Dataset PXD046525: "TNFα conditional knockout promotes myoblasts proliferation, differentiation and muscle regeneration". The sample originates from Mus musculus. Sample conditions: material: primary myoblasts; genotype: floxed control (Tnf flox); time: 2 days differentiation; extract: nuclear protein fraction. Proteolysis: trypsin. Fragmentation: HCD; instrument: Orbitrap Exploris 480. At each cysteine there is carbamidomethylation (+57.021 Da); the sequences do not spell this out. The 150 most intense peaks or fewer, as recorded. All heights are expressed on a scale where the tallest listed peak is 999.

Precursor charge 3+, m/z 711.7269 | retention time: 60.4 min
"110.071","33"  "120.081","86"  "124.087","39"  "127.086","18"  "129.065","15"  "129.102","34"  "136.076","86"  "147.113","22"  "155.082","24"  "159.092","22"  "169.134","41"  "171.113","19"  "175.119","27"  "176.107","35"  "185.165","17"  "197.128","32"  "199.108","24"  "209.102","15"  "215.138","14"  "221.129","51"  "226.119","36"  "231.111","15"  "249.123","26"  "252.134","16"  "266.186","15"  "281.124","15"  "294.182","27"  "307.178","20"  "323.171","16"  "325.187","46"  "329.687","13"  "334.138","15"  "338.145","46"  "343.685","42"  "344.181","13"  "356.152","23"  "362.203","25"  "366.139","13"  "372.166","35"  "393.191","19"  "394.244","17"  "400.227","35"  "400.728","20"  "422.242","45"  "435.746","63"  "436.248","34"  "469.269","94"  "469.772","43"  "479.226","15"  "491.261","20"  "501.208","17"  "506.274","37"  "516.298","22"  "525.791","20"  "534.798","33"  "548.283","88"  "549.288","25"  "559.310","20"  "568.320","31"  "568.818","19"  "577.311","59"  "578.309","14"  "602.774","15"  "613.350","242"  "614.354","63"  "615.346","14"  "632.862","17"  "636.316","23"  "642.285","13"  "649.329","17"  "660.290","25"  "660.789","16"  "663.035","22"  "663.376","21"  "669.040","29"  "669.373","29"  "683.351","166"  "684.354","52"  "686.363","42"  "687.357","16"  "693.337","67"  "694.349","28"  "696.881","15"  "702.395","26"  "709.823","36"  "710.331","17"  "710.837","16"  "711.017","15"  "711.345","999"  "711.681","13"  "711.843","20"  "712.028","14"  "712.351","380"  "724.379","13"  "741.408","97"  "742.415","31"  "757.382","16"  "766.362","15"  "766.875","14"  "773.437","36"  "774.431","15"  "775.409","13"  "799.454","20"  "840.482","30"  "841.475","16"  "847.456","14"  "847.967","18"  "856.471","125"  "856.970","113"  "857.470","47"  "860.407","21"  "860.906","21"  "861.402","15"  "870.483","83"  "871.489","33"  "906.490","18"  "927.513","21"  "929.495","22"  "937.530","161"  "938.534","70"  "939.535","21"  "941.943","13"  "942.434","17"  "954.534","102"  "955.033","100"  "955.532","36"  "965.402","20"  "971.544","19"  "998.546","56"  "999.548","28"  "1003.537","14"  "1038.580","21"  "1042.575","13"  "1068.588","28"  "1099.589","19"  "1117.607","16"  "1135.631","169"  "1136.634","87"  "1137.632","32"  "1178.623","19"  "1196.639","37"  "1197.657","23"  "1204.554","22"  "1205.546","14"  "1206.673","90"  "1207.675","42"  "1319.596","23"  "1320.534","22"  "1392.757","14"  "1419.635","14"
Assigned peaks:
mz,ion
175.119,y1 +R
516.298,y4 +PMI
613.350,y5 +P
307.178,y5^2
741.408,y6 +Q
840.482,y7 +V
937.530,y8 +P
469.269,y8^2
1038.580,y9 +T
1135.631,y10 +P
568.320,y10^2
1206.673,y11 +A
856.471,y16^2
954.534,y18^2 +PV
669.040,y19^3 +P
129.065,b2 +AG
226.119,b3 +P
323.171,b4 +P
422.242,b5 +V
927.513,b10
998.546,b11 +A
1196.639,b13 +PT
1392.757,b15 +PV
696.881,b15^2
724.379,y6-NH3
1117.607,y10-H2O
559.310,y10-H2O^2
847.456,y16-H2O^2
847.967,y16-NH3^2
1178.623,b13-H2O
394.244,a5
127.086,int. GP-CO
155.082,int. GP
169.134,int. PV-CO
171.113,int. PT-CO
197.128,int. PV
199.108,int. PT
252.134,int. GPP
294.182,int. PPV
325.187,int. PVQ
393.191,int. PASH
506.274,int. PASHI
577.311,int. PASHIA
110.071,H immonium
469.772,y8^2 M+1
568.818,y10^2 M+1
614.354,y5 M+1
669.373,y19^3 M+1
742.415,y6 M+1
856.970,y16^2 M+1
857.470,y16^2 M+2
938.534,y8 M+1
939.535,y8 M+2
955.033,y18^2 M+1
955.532,y18^2 M+2
999.548,b11 M+1
1136.634,y10 M+1
1137.632,y10 M+2
1207.675,y11 M+1
Best candidate: AGPPVPASHIAPTPVQPPMIR
Reliability: firm
Modified residues: none
Precursor mass error: +1.1 ppm
Share of listed intensity explained: 42%
Cleavages seen: 13 of 20
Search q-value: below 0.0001
Protein's organism: Mus musculus
Residues whose order the peaks leave open: A1-G2, P6-I10, P18-I20